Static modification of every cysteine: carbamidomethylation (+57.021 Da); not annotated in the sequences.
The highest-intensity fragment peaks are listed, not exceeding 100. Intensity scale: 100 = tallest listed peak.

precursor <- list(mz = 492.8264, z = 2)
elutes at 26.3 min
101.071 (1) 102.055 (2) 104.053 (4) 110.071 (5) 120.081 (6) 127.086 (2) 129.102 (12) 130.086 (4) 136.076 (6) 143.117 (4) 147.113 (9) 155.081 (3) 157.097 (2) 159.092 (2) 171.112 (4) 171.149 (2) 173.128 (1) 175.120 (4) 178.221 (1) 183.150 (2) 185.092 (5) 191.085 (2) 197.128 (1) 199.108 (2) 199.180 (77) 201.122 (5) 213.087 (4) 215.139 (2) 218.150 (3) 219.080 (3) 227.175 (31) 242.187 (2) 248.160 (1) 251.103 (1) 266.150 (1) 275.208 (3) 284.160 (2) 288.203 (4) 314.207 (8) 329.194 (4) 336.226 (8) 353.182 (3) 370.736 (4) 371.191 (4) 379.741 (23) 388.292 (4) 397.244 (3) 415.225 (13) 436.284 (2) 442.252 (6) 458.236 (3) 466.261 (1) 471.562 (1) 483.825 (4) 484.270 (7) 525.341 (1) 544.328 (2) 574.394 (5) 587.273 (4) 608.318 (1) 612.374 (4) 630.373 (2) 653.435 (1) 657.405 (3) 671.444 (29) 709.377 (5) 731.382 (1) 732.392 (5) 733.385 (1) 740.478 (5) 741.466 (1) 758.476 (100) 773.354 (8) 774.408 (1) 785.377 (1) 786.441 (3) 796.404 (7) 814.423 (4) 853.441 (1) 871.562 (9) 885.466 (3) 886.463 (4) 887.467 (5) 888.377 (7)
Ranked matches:
- LISPSVLKK, probability 99%
Elemental formula: C46H85N11O12; Error: +0.3 ppm; Intensity explained: 66%; Bonds covered: 7 of 8; Observed mass: 983.638 Da; Termini: one end was not made by the enzyme; Order not fixed by the main ion series: S5-V6
Annotation: y1-H2O (129.102), y1-NH3 (130.086), y1 (147.113), internal SP-CO (157.097), internal IS-CO (173.128), internal SP (185.092), a2 (199.180), internal IS (201.122), b2 (227.175), internal LK (242.187), internal PSV-H2O (266.150), y2 (275.208), internal PSV (284.160), b3 (314.207), y6^2 (336.226), y7-H2O^2 (370.736), internal SPSV (371.191), y7^2 (379.741), y3 (388.292), internal PSVL (397.244), y8^2 (436.284), parent-H2O^2 (483.825), internal PSVLK (525.341), y5 (574.394), y6-H2O (653.435), y6 (671.444), y7 (758.476), y8 (871.562)

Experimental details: Experimental condition: run type: standard; material: synthetic tryptic peptide pool. Spectra were acquired by HCD fragmentation; the instrument was Orbitrap Fusion ETD. Sample: chemically synthesised peptides.